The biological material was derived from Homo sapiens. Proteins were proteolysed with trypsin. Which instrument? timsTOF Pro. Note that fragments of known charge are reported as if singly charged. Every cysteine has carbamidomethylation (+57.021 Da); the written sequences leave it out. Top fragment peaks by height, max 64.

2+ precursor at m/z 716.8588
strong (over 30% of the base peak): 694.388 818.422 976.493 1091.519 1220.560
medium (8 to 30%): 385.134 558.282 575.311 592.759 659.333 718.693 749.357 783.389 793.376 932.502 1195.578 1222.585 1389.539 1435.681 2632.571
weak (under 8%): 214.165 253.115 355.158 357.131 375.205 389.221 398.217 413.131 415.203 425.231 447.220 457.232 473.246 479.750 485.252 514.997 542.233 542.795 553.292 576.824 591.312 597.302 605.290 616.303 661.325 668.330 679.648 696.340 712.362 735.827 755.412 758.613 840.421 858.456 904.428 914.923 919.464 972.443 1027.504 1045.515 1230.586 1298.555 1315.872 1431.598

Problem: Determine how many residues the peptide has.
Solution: Residues: 13.

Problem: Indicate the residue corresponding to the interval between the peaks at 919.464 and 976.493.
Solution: Measured gap 57.029 versus residue mass 57.021: a match to glycine (G).

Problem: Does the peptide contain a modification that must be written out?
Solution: Nope.

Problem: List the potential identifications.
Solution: VLEDGTPFWSGPK - 99%

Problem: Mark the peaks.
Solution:
818.422  y7
919.464  y8
976.493  y9
1091.519  y10
1220.560  y11
457.232  b4
712.362  b7
1045.515  b9
479.750  y9-H2O²⁺
1027.504  b9-H2O

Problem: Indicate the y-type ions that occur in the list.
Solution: y7, y8, y9, y10 and y11.